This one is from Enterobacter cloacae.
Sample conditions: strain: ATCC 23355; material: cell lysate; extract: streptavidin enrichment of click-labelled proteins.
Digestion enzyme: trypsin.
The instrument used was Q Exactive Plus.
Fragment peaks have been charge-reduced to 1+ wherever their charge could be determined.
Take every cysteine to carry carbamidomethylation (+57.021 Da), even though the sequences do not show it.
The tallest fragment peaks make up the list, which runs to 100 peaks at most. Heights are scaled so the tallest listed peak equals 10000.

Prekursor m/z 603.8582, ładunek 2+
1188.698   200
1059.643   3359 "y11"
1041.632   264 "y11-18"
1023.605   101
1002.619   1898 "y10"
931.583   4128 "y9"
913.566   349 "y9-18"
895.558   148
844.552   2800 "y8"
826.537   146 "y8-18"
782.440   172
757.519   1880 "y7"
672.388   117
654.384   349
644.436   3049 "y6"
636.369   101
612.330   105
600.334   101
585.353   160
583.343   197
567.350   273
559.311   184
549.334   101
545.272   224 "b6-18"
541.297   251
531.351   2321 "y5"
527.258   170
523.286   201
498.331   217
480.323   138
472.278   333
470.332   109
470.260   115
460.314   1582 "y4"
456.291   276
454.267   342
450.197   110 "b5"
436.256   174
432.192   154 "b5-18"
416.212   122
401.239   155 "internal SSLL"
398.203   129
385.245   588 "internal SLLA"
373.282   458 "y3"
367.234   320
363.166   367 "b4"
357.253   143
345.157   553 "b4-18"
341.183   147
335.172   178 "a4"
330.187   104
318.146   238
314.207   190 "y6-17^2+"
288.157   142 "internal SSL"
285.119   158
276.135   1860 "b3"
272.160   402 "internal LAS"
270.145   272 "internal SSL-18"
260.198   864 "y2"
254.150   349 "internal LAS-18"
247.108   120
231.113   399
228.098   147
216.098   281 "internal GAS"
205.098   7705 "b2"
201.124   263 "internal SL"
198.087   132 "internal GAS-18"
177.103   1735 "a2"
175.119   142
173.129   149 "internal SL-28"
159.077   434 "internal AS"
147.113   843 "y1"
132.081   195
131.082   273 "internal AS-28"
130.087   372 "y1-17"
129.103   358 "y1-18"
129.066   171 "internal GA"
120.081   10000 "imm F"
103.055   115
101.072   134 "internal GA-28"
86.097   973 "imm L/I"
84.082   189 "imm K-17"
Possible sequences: {"FGASSLLASLLK": "secure"}
Modified residues: none
Theoretical neutral mass: 1205.7020 Da
Error: -0.1 ppm
Share of listed intensity explained: 88%
Cleavages seen: 11 of 11
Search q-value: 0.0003
Measured neutral mass: 1205.702 Da